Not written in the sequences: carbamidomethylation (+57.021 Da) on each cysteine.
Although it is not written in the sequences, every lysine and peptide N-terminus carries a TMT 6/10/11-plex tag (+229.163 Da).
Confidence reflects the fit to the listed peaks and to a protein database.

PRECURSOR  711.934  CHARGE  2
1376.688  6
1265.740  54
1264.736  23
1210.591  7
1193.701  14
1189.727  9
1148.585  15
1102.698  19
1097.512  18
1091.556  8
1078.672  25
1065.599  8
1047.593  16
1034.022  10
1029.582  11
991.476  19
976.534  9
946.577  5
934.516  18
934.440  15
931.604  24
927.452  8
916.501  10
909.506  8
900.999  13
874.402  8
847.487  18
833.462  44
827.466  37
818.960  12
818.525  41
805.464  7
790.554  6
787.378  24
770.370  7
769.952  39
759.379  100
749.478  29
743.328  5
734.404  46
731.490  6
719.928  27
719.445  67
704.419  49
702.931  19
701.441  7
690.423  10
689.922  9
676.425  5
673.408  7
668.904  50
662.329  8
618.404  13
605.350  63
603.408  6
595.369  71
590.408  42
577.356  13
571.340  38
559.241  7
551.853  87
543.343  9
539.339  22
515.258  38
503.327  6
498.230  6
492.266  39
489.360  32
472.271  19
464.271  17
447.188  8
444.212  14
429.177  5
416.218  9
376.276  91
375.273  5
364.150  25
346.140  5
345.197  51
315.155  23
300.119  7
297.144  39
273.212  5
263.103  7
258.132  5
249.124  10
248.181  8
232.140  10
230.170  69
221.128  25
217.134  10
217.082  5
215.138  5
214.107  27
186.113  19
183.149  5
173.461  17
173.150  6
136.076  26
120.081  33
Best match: DFLVETIK
How sure: 99%
Molecular formula: C61[13C]8H113N11[15N]2O18
Calculated monoisotopic mass: 1421.8536 Da
Backbone bonds with an ion: 7 of 7
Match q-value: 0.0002
Protein: Hyaluronidase PH-20 (SPAM1, P38567)
Location: 198-205
Organism: Homo sapiens
Precursor neutral mass: 1421.853 Da
Annotation:
  376.276 y1
  230.170 cleaved tag
  719.445 y4
  605.350 b3
  345.197 b1
  704.419 b4
  833.462 b5
  590.408 y3
  818.525 y5
  492.266 b2
  120.081 F immonium
  489.360 y2
  1078.672 y7
  931.604 y6
  702.931 parent-H2O^2
  934.516 b6
  464.271 a2
  1047.593 b7
  577.356 a3
  1029.582 b7-H2O
  916.501 b6-H2O
  701.441 y4-H2O
  805.464 a5
  676.425 a4
Probably mixed in: NQVYLEDGLDPFPGEGR (3+), giving y2 232.140, b2 472.271, y5 515.258, b3 571.340, y6 662.329, b4 734.404, y7 759.379, b5 847.487, y8 874.402, b6 976.534, b7 1091.556, b8 1148.585, b10 1376.688

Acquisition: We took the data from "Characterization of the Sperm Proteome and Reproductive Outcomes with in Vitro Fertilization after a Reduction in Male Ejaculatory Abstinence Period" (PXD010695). The sample was obtained from Homo sapiens. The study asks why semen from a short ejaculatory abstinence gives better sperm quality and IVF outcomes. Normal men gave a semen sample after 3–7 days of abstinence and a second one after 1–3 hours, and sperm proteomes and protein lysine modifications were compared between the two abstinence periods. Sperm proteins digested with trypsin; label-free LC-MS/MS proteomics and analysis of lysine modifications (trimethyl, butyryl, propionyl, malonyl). Experimental condition: material: sperm from semen; clinical group: normal. Cleavage enzyme: trypsin. Precursors were fragmented using HCD; instrument: Orbitrap Fusion.